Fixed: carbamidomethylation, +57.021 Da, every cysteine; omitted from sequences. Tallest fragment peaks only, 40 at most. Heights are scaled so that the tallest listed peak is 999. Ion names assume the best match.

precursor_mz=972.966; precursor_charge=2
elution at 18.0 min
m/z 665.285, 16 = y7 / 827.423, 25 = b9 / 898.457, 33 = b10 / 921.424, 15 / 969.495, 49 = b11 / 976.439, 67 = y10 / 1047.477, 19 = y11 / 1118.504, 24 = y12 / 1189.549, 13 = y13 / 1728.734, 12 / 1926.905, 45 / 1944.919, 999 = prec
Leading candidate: PATVASTQAAAPVDSGDGMAK, fairly confident
Modifications: none
Formula: C80H133N23O31S
Monoisotopic mass: 1943.9259 Da
Matched intensity: 95%
Backbone bonds with an ion: 5 of 20
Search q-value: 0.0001
From protein: Phosphatidylinositol transfer protein SFH5 (PDIGIT_LOCUS13756, A0A9W4UQR0)
Location: 26-46
Precursor neutral mass: 1943.917 Da
Cleavage: one end was not made by the enzyme
Order not fixed by the main ion series: P1-Q8, P12-D14, S15-K21

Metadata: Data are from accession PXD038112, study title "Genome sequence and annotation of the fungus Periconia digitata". Biological source: Periconia digitata. Protease used: trypsin. Data acquired on timsTOF Pro.